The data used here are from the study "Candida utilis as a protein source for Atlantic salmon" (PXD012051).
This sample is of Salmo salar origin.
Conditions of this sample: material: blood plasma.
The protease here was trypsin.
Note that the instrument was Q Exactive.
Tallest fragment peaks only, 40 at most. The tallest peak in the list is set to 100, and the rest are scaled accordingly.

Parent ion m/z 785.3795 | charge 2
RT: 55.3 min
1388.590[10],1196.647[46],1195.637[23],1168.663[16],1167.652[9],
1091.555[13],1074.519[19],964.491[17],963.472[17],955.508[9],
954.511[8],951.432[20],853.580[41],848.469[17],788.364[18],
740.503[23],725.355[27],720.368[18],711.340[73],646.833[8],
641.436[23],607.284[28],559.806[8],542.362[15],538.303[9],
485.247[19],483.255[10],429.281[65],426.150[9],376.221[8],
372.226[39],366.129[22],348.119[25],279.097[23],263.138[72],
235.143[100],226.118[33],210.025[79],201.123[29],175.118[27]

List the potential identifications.
YDSLQDKLGSAMNK (0.99)

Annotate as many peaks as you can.
* 607.28 = b5
* 348.12 = b3-H2O
* 279.10 = b2
* 366.13 = b3
* 1074.52 = y10-NH3
* 720.37 = y7
* 848.47 = y8
* 963.47 = b8
* 1091.56 = y10